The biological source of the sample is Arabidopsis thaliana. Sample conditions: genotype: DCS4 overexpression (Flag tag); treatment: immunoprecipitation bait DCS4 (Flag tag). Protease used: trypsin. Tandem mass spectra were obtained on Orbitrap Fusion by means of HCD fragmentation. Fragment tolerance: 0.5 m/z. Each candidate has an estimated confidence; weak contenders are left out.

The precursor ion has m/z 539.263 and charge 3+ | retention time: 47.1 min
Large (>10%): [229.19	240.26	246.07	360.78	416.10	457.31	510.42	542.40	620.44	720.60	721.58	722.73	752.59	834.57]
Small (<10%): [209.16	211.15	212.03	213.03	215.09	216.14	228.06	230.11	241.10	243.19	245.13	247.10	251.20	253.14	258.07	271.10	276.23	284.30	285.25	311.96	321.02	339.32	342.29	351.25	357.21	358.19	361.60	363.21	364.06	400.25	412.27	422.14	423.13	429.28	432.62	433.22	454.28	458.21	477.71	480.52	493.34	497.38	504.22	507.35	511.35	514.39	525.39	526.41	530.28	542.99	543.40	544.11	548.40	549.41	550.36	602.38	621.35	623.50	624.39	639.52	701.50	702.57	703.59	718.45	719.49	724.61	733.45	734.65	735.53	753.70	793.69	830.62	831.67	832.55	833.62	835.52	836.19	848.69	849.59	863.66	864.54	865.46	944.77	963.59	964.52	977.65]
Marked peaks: 497.38 y4, 701.50 y6 +GF, 864.54 y7 +Y, 977.65 y8 +L, 429.28 b4, 542.40 b5 +L, 639.52 b6 +P, 752.59 b7 +L, 240.26 b2-H2O, 702.57 y6 isotope, 753.70 b7 isotope, 865.46 y7 isotope
Peptide: KEGNLPLYGFHDPE
Estimated confidence: 0.99
Alternatives: none in contention
Theoretical neutral mass: 1614.7678 Da
Share of listed intensity explained: 15%
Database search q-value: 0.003
Protein match: 6-phosphogluconate dehydrogenase, decarboxylating 2 (PGD2, Q9FWA3)
Protein positions: 50-63
Protein's organism: Arabidopsis thaliana
Precursor neutral mass: 1614.767 Da
Order taken from the database: K1-N4, G9-F10, H11-E14